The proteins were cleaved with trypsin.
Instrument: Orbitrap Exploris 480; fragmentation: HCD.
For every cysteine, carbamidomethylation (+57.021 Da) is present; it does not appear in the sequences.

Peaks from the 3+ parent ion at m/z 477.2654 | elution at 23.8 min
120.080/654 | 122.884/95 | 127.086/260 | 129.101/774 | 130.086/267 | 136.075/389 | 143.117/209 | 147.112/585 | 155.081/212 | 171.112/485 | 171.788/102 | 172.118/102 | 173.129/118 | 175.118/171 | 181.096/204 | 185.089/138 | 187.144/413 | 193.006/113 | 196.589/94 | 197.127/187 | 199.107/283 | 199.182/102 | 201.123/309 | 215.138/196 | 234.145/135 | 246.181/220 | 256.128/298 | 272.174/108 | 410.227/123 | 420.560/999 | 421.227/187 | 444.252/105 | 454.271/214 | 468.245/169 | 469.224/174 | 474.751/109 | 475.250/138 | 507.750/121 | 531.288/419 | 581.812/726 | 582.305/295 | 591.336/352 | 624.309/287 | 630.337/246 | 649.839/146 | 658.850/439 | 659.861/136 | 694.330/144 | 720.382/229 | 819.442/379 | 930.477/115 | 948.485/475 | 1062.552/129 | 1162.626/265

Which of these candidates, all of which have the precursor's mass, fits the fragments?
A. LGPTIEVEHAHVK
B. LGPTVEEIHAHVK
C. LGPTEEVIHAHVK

Answer: A (LGPTIEVEHAHVK). A count of matched b and y ions gives 15 for A, 10 for B and 10 for C.

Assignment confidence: 0.99
Peak identities:
| m/z | ion |
|---|---|
| 127.086 | int GP-CO |
| 129.101 | y1-H2O |
| 130.086 | y1-NH3 |
| 143.117 | a2 |
| 147.112 | y1 |
| 155.081 | int GP |
| 171.112 | b2 |
| 181.096 | int PT-H2O |
| 187.144 | int TI-CO |
| 197.127 | int TI-H2O |
| 199.107 | int PT |
| 215.138 | int TI |
| 246.181 | y2 |
| 256.128 | int GPT |
| 410.227 | y7 2+ |
| 420.560 | y11 3+ |
| 454.271 | y4 |
| 474.751 | y8 2+ |
| 531.288 | y9 2+ |
| 581.812 | y10 2+ |
| 591.336 | y5 |
| 630.337 | y11 2+ |
| 649.839 | y12-H2O 2+ |
| 658.850 | y12 2+ |
| 720.382 | y6 |
| 819.442 | y7 |
| 930.477 | y8-H2O |
| 948.485 | y8 |
| 1162.626 | y10 |